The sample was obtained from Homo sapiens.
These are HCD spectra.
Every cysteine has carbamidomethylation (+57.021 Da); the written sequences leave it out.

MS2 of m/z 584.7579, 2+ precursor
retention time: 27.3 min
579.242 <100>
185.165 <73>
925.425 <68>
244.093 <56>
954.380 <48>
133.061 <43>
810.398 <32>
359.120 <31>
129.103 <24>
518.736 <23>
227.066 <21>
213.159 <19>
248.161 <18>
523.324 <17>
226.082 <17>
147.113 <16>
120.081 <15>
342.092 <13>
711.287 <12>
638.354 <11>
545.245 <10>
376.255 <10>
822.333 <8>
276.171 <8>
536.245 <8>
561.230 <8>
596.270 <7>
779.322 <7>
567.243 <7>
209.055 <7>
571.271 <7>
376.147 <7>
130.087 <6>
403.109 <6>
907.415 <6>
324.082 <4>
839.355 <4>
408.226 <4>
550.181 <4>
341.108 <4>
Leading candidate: DQDGDN(deam)FKTK, 0.99
Chemical formula: C48H73N13O21
Mass error: -2.7 ppm
Matched intensity: 51%
Source protein: Retinol-binding protein 2 (RBP2, P50120)
Residues: 44-53
Residues whose order the peaks leave open: D1-Q2, G4-D5
Fragment matches:
120.081: immonium F
129.103: y1-H2O
130.087: y1-NH3
147.113: y1
226.082: b2-H2O
227.066: b2-NH3
244.093: b2
248.161: y2
276.171: int FK
341.108: b3-H2O
342.092: b3-NH3
359.120: b3
376.255: y3
403.109: int DGDN(deam)
518.736: y9-NH3++
523.324: y4
638.354: y5
810.398: y7
907.415: y8-H2O
925.425: y8